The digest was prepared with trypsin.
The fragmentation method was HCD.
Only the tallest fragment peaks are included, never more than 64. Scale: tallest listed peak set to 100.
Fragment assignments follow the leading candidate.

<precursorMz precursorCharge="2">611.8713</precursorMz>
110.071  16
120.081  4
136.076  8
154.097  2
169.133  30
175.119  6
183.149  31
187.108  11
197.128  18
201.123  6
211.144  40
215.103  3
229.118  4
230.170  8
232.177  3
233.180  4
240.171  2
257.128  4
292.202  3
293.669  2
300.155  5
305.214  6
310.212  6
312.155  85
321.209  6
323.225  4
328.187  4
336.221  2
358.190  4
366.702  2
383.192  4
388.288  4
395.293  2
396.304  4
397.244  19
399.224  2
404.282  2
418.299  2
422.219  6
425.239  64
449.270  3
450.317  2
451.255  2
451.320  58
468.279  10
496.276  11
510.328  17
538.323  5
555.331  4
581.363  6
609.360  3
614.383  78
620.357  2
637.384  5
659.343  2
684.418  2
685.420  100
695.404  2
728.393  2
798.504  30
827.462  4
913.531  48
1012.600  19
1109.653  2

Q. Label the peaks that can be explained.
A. 451.320 = y1 +K(tmtpro) | 614.383 = y2 +Y | 685.420 = y3 +A | 913.531 = y5 +EV | 1012.600 = y6 +V | 1109.653 = y7 +P | 555.331 = y7²⁺ | 211.144 = b2 +LP | 310.212 = b3 +V | 538.323 = b5 +EV | 609.360 = b6 +A | 292.202 = b3-H2O | 183.149 = a2 | 510.328 = a5 | 581.363 = a6 | 169.133 = int PV-CO | 197.128 = int PV | 201.123 = int VE-CO | 229.118 = int VE | 300.155 = int EVA | 328.187 = int VEV | 399.224 = int VEVA | 425.239 = int PVEV | 496.276 = int PVEVA | 659.343 = int PVEVAY | 136.076 = Imm-Y | 305.214 = whole tag

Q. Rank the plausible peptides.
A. {"LPVEVAYK(tmtpro)": "near certain, 98%"}

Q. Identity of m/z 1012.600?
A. mz=1012.600; ion=y6; description=the last 6 residues (VEVAYK), charge 1+

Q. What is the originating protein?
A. Plectin (Plec, Q9QXS1), residues 4205 to 4212.